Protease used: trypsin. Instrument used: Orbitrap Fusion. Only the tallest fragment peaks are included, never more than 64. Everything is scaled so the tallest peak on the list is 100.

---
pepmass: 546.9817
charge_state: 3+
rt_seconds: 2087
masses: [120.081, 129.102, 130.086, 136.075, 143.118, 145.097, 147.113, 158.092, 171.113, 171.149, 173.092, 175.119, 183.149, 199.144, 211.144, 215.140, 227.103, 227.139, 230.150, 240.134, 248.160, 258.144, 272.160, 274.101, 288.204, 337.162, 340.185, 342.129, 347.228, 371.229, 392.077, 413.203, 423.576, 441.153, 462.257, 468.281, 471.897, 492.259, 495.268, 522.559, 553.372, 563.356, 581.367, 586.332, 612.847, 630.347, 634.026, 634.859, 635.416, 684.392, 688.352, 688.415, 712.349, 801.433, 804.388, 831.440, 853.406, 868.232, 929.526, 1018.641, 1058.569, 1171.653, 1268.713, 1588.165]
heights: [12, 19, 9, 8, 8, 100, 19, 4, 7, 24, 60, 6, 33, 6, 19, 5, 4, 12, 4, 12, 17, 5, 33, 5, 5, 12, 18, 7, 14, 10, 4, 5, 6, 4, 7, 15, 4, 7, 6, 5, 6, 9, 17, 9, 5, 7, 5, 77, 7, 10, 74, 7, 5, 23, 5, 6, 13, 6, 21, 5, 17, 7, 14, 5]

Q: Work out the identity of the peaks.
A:
y1-H2O	129.102
y1-NH3	130.086
int(AV-CO)	143.118
a2	145.097
y1	147.113
int(AV)	171.113
int(VV-CO)	171.149
b2	173.092
int(PL-CO)	183.149
int(VV)	199.144
int(PL)	211.144
int(PE)	227.103
y2-H2O	230.150
int(EK-H2O)	240.134
y2	248.160
int(EK)	258.144
b3	272.160
int(PLE)	340.185
int(PED)	342.129
y3	347.228
b4	371.229
y4	462.257
b5	468.281
a6	553.372
b6-H2O	563.356
b6	581.367
y10²⁺	586.332
y11²⁺	634.859
y12²⁺	684.392
y6	688.352
y7	801.433
y8	929.526
y9	1058.569
y10	1171.653
y11	1268.713

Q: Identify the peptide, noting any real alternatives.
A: TAVVPLEKLPEDVTK, 99%

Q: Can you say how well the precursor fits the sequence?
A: Calculated m/z 546.9819 implies an error of -0.4 ppm.

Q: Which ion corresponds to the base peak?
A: The peak at m/z 145.097 is a2: the first 2 residues (TA), charge 1+, minus CO.